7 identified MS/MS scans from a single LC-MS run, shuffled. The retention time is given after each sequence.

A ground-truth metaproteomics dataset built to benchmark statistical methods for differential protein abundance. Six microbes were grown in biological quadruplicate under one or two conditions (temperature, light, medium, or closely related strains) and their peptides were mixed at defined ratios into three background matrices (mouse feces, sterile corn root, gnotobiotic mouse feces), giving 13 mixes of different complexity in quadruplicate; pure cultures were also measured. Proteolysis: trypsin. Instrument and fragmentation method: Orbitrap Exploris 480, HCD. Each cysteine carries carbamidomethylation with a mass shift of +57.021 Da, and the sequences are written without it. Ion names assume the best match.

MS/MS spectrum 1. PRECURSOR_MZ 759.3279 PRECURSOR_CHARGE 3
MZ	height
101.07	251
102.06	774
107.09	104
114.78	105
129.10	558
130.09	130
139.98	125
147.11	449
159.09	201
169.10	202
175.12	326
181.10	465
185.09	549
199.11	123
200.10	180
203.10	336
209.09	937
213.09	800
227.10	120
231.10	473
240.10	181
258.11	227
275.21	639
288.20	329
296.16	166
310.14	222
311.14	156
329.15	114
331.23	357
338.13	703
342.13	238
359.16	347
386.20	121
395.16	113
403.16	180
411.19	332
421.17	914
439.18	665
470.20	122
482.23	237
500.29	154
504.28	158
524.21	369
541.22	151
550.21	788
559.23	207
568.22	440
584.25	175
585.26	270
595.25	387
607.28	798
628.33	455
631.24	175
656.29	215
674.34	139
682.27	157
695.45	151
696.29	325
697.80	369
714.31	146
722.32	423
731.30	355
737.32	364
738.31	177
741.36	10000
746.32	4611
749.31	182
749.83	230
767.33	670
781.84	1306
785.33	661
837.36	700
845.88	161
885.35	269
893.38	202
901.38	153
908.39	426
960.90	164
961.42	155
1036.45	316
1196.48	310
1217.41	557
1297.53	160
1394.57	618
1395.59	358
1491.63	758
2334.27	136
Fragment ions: y1 +K = 147.11, y2 +K = 275.21, y5 +GCD = 607.28, y6 +D = 722.32, y7 +W = 908.39, y8 +Q = 1036.45, y9 +C = 1196.48, y10 +T = 1297.53, y11 +P = 1394.57, y11(2+) = 697.80, y12 +P = 1491.63, y12(2+) = 746.32, y13(2+) +A = 781.84, y16(2+) +TEQ = 960.90, b2 +EP = 227.10, b7 = 785.33, y1-H2O = 129.10, y1-NH3 = 130.09, y12-H2O(2+) = 737.32, y14-NH3(2+) = 837.36, y15-H2O(2+) = 901.38, b2-H2O = 209.09, b3-H2O = 338.13, b4-H2O = 439.18, b5-H2O = 568.22, b6-H2O = 696.29, b7-H2O = 767.33, b9-H2O = 961.42, a1 = 102.06, a2 = 199.11, int AP = 169.10, int QA = 200.10, int ET-CO = 203.10, int ET-H2O = 213.09, int ET = 231.10, int EQ-H2O = 240.10, int EQ = 258.11, int PPT = 296.16, int TEQ = 359.16, int PPTCQ = 584.25, int PETEQA = 656.29, imm. Q = 101.07, imm. W = 159.09
Candidate: EPETEQAPPTCQWDGCDKK (99%)
RT: 53.0 min

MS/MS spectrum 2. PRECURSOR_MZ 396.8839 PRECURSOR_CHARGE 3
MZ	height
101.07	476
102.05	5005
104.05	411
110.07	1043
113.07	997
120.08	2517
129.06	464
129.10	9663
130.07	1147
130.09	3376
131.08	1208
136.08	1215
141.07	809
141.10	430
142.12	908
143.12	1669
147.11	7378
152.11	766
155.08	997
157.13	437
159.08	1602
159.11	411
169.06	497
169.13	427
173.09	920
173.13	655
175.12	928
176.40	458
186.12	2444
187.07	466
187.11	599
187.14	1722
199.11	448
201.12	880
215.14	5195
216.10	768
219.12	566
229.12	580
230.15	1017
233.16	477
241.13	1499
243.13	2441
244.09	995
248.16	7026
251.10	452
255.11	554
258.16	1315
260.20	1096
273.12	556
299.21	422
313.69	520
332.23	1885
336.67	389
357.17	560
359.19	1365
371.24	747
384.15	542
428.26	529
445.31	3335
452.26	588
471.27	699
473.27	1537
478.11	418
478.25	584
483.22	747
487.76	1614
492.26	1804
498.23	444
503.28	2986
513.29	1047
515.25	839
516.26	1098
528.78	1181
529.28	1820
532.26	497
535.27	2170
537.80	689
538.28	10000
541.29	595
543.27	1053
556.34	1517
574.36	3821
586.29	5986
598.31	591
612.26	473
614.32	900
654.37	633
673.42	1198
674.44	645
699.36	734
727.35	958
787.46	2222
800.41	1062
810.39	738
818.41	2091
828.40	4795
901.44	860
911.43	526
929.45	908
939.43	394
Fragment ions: y1 +K = 147.11, y2 +T = 248.16, y4 +TE = 478.25, y5 +G = 535.27, y7 +PW = 818.41, y8(2+) +R = 487.76, y9(2+) +T = 538.28, b2 +LT = 215.14, b3 +R = 371.24, b3(2+) = 186.12, b5 +PW = 654.37, y1-H2O = 129.10, y1-NH3 = 130.09, y2-H2O = 230.15, y3-H2O = 359.19, y9-H2O(2+) = 529.28, a2 = 187.14, int TRPW = 541.29, imm. E = 102.05
Candidate: LTRPWGTETK (99%)
Another precursor seems to contribute: LEGTNVELGKK/3 at m/z 396.56, with b2 = 243.13, y3 = 332.23, y4 = 445.31, b5 = 515.25, y5 = 574.36, y6 = 673.42, y7 = 787.46
RT: 43.2 min

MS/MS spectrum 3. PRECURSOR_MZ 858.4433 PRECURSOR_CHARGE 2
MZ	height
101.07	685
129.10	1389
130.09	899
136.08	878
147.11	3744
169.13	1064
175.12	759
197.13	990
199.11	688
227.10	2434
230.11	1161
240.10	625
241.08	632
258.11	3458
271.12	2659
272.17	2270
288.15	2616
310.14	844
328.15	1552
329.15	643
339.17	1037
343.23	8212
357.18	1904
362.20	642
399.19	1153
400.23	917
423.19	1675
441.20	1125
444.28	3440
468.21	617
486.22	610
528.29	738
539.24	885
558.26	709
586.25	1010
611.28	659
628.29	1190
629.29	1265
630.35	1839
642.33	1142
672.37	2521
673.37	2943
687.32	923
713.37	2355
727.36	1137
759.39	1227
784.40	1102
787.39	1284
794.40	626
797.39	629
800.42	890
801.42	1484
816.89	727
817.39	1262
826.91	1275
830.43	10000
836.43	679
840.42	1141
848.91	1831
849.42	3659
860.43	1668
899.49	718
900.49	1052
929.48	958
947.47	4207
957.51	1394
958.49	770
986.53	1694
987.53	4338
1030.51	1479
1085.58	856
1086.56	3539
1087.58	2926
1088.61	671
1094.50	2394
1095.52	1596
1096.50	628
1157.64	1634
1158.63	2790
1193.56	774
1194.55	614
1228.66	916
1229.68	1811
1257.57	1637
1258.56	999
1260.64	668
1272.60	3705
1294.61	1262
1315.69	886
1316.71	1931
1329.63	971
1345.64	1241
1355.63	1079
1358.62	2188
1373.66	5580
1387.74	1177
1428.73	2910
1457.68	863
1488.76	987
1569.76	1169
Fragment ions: y1 +K = 147.11, y3 +PV = 343.23, y4 +T = 444.28, y6 +GE = 630.35, y7 +E = 759.39, y9 +AV = 929.48, y12 +PSF = 1260.64, y14 +PA = 1428.73, b2 +MR = 288.15, b7 = 787.39, b9 +AV = 957.51, b12 +EGE = 1272.60, b13 +T = 1373.66, b13(2+) = 687.32, b15 +PV = 1569.76, y1-H2O = 129.10, y1-NH3 = 130.09, y15-NH3(2+) = 784.40, b2-NH3 = 271.12, b8-H2O = 840.42, b12-NH3(2+) = 628.29, b13-H2O = 1355.63, b14-NH3(2+) = 727.36, int ETP-H2O = 310.14, int ETP = 328.15, int AVEG = 357.18
Candidate: MRPAPSFAVEGETPVK (99%)
RT: 66.6 min

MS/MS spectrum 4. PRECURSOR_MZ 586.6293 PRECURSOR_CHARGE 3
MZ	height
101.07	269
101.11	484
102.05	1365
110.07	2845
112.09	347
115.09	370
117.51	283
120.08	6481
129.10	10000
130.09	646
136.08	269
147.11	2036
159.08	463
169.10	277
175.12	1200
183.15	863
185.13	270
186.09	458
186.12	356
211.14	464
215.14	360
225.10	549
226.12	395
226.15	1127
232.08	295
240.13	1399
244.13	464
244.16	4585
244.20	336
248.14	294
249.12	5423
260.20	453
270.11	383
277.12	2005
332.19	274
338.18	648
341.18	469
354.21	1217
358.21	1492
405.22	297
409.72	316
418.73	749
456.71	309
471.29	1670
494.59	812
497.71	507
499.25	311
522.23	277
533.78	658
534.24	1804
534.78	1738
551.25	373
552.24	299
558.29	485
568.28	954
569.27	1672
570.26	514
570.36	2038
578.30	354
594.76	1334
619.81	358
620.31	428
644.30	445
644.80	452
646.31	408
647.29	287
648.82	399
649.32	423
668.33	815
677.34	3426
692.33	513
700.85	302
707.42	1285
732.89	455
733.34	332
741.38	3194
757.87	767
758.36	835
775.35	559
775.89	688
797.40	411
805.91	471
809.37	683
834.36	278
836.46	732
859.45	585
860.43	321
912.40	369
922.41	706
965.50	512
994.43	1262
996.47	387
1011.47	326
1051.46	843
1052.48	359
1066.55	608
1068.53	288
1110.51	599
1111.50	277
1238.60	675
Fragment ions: y1 +K = 147.11, y2 +P = 244.16, y3 +N = 358.21, y4 +L = 471.29, y5 +V = 570.36, y6 +H = 707.42, y6(2+) = 354.21, y7 +E = 836.46, y7(2+) = 418.73, y8 +E = 965.50, y9 +T = 1066.55, y9(2+) = 533.78, y11(2+) +TE = 648.82, y12(2+) +G = 677.34, y13(2+) +K = 741.38, y13(3+) = 494.59, y14(2+) +E = 805.91, b2 +FE = 277.12, b3 +K = 405.22, b6 +GTE = 692.33, b8 +TE = 922.41, b9 +E = 1051.46, b10(2+) +H = 594.76, b11(2+) +V = 644.30, b12(2+) +L = 700.85, b13(2+) +N = 757.87, y1-H2O = 129.10, y1-NH3 = 130.09, y2-H2O = 226.15, y3-NH3 = 341.18, y7-H2O(2+) = 409.72, y12-H2O(2+) = 668.33, y14-NH3(2+) = 797.40, b7-H2O = 775.35, a2 = 249.12, int GT = 159.08, int KG = 186.12, imm. K = 101.11, imm. E = 102.05, imm. H = 110.07, imm. F = 120.08, y11(2+) iso1 = 649.32, b13(2+) iso1 = 758.36
Candidate: FEKGTETEEHVLNPK (99%)
RT: 43.5 min

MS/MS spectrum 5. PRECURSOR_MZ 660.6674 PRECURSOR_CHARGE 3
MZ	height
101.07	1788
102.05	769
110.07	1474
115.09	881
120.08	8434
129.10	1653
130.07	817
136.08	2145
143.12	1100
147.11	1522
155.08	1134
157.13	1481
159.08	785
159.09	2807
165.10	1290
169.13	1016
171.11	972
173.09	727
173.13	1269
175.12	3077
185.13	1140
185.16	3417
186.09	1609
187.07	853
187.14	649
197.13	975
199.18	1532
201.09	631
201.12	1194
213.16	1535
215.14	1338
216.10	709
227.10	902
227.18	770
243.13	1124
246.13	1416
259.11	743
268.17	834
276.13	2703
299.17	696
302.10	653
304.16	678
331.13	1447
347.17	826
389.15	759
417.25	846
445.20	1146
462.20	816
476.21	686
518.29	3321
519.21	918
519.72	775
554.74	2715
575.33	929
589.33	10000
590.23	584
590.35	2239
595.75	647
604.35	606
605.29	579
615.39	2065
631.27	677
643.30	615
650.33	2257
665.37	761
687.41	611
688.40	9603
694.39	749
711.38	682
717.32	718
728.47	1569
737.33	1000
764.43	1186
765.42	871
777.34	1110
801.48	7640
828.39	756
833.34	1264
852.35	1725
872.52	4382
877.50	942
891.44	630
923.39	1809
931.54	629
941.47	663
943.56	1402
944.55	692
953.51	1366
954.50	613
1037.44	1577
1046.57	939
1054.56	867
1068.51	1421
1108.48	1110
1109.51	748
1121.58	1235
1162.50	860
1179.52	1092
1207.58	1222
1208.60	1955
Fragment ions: y1 +R = 175.12, y2 +E = 304.16, y3 +L = 417.25, y4 +T = 518.29, y5 +A = 589.33, y6 +V = 688.40, y7 +L = 801.48, y8 +A = 872.52, y9 +A = 943.56, b2 +FQ = 276.13, b3 +A = 347.17, b4 +E = 476.21, b6 +NF = 737.33, b7 +D = 852.35, b8 +A = 923.39, b9 +N = 1037.44, b10 +A = 1108.48, b11 +A = 1179.52, b2-NH3 = 259.11, b11-NH3 = 1162.50, int VA-CO = 143.12, int AT-H2O = 155.08, int AL-CO = 157.13, int DA-CO = 159.08, int VA = 171.11, int AT = 173.09, int AL = 185.13, int LV-CO = 185.16, int AN = 186.09, int DA = 187.07, int TL-CO = 187.14, int TL-H2O = 197.13, int AE = 201.09, int LV = 213.16, int TL = 215.14, int LE = 243.13, int AENF = 462.20, imm. Q = 101.07, imm. E = 102.05, imm. F = 120.08
Candidate: FQAENFDANAALVATLER (99%)
RT: 114.9 min

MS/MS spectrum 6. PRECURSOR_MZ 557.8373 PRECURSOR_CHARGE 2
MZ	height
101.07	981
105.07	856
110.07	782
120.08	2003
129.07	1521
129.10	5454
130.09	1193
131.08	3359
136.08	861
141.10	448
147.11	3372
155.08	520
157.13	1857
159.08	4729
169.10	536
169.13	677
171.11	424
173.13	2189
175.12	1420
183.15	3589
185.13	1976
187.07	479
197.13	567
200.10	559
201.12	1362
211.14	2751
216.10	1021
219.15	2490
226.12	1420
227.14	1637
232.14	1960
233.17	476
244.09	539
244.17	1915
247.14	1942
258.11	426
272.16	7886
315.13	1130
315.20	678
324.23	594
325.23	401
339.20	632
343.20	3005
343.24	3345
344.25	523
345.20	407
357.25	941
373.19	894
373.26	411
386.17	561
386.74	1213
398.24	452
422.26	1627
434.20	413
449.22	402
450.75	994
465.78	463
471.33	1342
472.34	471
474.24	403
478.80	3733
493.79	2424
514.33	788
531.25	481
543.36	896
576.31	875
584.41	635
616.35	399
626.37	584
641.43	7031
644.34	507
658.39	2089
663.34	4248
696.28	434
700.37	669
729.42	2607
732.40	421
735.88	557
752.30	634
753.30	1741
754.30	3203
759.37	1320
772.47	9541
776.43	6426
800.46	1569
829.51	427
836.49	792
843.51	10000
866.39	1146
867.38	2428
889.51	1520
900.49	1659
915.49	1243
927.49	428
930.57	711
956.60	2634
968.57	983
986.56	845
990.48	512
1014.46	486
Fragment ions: y1 +K = 147.11, y3 +PV = 343.24, y4 +K = 471.33, y5 +L = 584.41, y6 +G = 641.43, y7 +M = 772.47, y7(2+) = 386.74, y8 +A = 843.51, y8(2+) = 422.26, y9 +L = 956.60, y9(2+) = 478.80, y10(2+) +A = 514.33, b2 +SA = 159.08, b3 +L = 272.16, b4 +A = 343.20, b5 +M = 474.24, b7 +GL = 644.34, b10 +KPV = 968.57, y1-H2O = 129.10, y1-NH3 = 130.09, y3-H2O = 325.23, a2 = 131.08, a3 = 244.17, a4 = 315.20, a7 = 616.35, int AL-CO = 157.13, int PV-CO = 169.13, int GL = 171.11, int AL = 185.13, int PV = 197.13, int LAMG = 373.19
Candidate: SALAMGLKPVK (99%)
Another precursor seems to contribute: AGADAADAVVVR/2 at m/z 557.79, with b2 = 129.07, y1 = 175.12, b3 = 200.10, b4 = 315.13, y3 = 373.26, b5 = 386.17, y5 = 543.36, y6 = 658.39, y7 = 729.42, y8 = 800.46, y9 = 915.49
RT: 56.5 min

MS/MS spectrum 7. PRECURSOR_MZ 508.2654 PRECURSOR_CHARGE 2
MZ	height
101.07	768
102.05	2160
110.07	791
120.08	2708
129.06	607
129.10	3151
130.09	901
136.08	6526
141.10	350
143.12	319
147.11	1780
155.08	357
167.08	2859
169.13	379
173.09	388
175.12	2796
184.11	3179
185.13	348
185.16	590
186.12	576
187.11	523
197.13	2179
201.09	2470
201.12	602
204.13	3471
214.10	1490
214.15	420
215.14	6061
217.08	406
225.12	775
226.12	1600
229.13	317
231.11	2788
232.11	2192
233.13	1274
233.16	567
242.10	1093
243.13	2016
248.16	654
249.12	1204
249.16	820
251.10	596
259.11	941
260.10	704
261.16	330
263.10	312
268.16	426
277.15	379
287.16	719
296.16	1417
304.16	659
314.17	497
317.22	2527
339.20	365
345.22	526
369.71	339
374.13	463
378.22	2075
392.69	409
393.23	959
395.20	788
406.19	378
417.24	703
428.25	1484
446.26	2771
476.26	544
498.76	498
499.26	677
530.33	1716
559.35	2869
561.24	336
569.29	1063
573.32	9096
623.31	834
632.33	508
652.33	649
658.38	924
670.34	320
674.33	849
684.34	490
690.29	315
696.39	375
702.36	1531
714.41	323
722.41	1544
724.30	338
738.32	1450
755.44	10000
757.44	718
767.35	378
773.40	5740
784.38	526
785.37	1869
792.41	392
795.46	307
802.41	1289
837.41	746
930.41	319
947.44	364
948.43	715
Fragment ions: y1 +R = 175.12, y3 +GI = 345.22, y4 +M = 476.26, y5 +P = 573.32, y5(2+) = 287.16, y6 +E = 702.36, y7 +A = 773.40, b2 +EI = 243.13, b3 +A = 314.17, y6-H2O = 684.34, b2-H2O = 225.12, b3-H2O = 296.16, a1 = 102.05, a2 = 215.14, parent-H2O(2+) = 499.26
Candidate: EIAEPMGIR (99%)
Another precursor seems to contribute: QMPQLIER/2 at m/z 507.77, with b2 = 260.10, y2 = 304.16, y3 = 417.24, y4 = 530.33, y5 = 658.38, y6 = 755.44
RT: 64.8 min